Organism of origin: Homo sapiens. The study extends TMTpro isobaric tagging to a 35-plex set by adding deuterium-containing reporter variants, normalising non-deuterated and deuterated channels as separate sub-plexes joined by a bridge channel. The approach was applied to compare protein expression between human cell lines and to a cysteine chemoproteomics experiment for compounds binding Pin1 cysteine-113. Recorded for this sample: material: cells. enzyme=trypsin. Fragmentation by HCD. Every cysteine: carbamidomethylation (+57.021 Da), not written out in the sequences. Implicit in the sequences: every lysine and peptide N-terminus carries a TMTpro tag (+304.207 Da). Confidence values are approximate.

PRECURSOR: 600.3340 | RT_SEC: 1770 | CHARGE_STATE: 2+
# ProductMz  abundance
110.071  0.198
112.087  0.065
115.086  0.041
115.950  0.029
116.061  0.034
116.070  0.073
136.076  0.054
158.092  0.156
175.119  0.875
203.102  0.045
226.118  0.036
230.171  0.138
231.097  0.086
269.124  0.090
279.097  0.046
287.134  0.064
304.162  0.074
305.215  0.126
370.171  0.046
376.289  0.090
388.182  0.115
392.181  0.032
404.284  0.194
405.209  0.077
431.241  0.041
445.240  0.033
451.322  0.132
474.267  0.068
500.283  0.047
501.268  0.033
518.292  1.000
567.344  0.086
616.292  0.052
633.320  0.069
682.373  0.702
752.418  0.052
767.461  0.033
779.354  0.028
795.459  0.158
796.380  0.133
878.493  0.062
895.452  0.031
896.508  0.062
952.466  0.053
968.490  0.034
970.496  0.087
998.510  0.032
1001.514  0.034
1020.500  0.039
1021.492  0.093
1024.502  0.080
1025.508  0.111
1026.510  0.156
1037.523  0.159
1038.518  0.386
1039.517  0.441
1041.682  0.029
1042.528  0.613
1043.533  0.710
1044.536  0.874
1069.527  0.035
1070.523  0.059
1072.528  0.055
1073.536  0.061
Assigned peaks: 112.087 (imm R-17) | 136.076 (imm Y) | 158.092 (y1-17) | 175.119 (y1) | 203.102 (int(TE-28)) | 231.097 (int(TE)) | 279.097 (int(YD)) | 287.134 (y2-17) | 304.162 (y2) | 305.215 (tag ion) | 376.289 (a1) | 388.182 (y3-17) | 392.181 (int(YDI)) | 404.284 (b1) | 405.209 (y3) | 500.283 (y4-18) | 501.268 (y4-17) | 518.292 (y4) | 567.344 (b2) | 616.292 (y5-17) | 633.320 (y5) | 682.373 (b3) | 767.461 (a4) | 779.354 (y6-17) | 795.459 (b4) | 796.380 (y6) | 878.493 (b5-18) | 896.508 (b5)
Call: VYDITER
Chance of being right: 99%
Modified residues: only the fixed ones
Elemental formula: C47[13C]7H87N11[15N]2O17
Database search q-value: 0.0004